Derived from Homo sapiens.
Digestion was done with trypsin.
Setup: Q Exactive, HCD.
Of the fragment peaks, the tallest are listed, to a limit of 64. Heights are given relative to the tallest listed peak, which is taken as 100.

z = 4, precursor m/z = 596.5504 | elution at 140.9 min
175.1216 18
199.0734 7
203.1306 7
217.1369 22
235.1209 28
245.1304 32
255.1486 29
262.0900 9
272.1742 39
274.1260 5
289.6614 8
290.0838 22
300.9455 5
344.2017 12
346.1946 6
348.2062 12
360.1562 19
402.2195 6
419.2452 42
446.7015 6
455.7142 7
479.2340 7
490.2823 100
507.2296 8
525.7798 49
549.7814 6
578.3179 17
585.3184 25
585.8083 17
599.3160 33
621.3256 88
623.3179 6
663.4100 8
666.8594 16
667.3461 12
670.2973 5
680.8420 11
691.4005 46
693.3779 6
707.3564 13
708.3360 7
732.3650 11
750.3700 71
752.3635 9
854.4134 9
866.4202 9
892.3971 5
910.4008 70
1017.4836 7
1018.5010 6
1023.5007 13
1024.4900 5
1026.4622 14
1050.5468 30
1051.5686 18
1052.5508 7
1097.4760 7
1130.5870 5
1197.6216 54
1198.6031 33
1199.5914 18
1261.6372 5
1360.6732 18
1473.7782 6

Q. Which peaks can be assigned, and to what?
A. 175.12 y_1; 272.17 y_2; 419.25 y_3; 490.28 y_4; 621.33 y_5; 750.37 y_6; 910.40 y_7; 245.13 b_2; 344.20 b_3; 578.32 b_5; 289.66 b_5(2+); 691.40 b_6; 1050.55 b_9; 525.78 b_9(2+); 1197.62 b_10; 599.32 b_10(2+); 1360.67 b_11; 680.84 b_11(2+); 1473.78 b_12; 255.15 y_2-NH3; 402.22 y_3-NH3; 732.37 y_6-H2O; 892.40 y_7-H2O; 446.70 y_7-H2O(2+); 217.14 a_2; 663.41 a_6; 235.12 internal-PH; 262.09 internal-C[Carbamidomethyl]E-CO; 274.13 internal-LC[Carbamidomethyl]; 290.08 internal-C[Carbamidomethyl]E; 348.21 internal-PHI; 507.23 internal-PFDF; 670.30 internal-PFDFY; 707.36 internal-PHIPFD

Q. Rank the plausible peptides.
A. {"PFVPHIPFDFYLC[Carbamidomethyl]EMAFPR": "99%"}

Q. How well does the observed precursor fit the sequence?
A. From the calculated m/z, 596.5405, an error of +16.6 ppm follows.

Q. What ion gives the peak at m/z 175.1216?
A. That peak, m/z 175.1216, is y_1: the last residue (R), charge 1+.

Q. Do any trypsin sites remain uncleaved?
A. There are none.